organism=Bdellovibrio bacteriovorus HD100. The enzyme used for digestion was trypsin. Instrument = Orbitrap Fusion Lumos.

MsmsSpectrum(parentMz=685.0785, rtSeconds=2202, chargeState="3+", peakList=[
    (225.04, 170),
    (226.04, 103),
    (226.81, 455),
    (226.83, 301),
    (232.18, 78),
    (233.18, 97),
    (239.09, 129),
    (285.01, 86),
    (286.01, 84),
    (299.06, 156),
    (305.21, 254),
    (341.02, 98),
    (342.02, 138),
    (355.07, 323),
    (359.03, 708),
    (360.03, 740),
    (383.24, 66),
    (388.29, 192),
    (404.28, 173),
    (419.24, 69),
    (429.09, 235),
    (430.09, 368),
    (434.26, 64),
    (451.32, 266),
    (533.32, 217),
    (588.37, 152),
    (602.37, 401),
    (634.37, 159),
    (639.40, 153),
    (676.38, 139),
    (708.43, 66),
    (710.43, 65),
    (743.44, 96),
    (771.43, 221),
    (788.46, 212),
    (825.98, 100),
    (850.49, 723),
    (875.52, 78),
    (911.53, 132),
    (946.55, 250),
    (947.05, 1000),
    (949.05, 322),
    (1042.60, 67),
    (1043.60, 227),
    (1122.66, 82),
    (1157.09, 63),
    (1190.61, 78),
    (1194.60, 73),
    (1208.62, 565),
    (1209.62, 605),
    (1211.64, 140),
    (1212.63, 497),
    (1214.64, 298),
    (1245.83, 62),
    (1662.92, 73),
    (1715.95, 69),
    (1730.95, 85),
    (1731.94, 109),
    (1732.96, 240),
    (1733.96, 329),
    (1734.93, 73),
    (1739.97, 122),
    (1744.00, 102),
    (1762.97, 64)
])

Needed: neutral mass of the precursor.
Subtract 1.00728 from the m/z and multiply the result by 3: 2052.214 Da.

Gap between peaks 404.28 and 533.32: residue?
A gap of 129.04 fits glutamate (E), residue mass 129.04.

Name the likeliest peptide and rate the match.
(+304.21)-VETHK(+304.21)PNSTK(+304.21)
Confidence: 99%

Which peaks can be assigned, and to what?
y5+ at 850.49 | b5++ at 602.37 | y1+ at 451.32 | whole tag at 305.21 | b4+ at 771.43 | b2+ at 533.32 | b1+ at 404.28 | b3+ at 634.37 | y3+ at 639.40 | a4+ at 743.44 | y7++ at 710.43

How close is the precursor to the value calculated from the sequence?
Compared with the calculated m/z (685.0789), the error amounts to -0.6 ppm.

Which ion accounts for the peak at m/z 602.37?
The signal at m/z 602.37 corresponds to b5++, namely the first 5 residues (VETHK), charge 2+.

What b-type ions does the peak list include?
b1, b2, b3, b4 and b5.

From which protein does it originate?
A rare lipoprotein A (rlpA, Q6MI39), residues 131 to 140.